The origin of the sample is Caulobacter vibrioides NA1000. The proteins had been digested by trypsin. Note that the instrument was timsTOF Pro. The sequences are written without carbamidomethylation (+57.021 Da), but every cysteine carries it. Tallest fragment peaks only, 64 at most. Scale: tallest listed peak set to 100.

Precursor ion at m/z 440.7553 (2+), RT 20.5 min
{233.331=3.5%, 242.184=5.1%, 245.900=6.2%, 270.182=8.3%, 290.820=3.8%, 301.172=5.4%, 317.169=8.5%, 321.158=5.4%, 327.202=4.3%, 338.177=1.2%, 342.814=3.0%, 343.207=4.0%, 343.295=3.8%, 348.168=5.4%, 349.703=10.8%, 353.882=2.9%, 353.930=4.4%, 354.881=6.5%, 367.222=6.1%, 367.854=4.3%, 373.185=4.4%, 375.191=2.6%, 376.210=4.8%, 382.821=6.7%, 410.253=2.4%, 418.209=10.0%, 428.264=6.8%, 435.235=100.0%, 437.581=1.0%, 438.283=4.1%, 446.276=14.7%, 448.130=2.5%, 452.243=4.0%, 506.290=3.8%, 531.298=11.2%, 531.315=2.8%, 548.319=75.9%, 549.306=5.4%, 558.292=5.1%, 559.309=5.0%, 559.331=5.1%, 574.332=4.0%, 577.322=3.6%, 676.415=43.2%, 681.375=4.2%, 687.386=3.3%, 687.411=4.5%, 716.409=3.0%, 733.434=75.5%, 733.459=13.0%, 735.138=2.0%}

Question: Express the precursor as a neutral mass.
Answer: Evaluating 2 × (m/z − 1.00728) gives 879.496 Da.

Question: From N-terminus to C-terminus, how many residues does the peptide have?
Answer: It has 7 residues.

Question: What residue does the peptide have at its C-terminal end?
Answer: Residue: arginine (R).

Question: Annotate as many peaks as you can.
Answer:
y3	435.24
y4	548.32
y5	676.42
y6	733.43
y6++	367.22
b4	446.28
y2-NH3	321.16
y3-NH3	418.21
y4-NH3	531.30
y6-NH3	716.41
b4-H2O	428.26
KL internal	242.18

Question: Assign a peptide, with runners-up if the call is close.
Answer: FGKLPYR [firm]

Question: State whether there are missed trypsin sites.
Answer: 1 found, after K3.

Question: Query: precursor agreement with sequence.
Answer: The error is -0.7 ppm, given a calculated m/z of 440.7556.